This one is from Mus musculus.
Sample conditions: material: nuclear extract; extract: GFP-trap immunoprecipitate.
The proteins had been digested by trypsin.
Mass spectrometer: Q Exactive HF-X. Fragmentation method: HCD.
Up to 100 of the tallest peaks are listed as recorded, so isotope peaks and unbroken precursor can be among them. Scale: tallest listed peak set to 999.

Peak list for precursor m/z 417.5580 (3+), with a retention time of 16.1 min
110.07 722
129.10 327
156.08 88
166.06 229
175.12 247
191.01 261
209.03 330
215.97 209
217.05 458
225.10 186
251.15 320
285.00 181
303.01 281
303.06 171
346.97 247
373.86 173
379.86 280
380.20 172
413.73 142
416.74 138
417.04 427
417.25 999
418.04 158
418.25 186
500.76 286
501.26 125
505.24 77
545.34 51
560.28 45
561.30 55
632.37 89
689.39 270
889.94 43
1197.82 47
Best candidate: LHSSHGSELRK (0.99)
PTMs: none
Formula: C52H87N19O17
Mass error: -0.4 ppm
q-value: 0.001
Protein: Periphilin-1 C-terminal domain-containing protein (Pphln1-ps1, Q9CZ70)
Location: 115-125
Observed mass: 1249.652 Da
Ion assignments: y4 545.34, y5 632.37, y6 689.39, y7(2+) 413.73, y9(2+) 500.76, y10(3+) 379.86, b2 251.15, y1-H2O 129.10, y10-H2O(2+) 560.28, Imm-H 110.07, y10(3+) iso1 380.20, y9(2+) iso1 501.26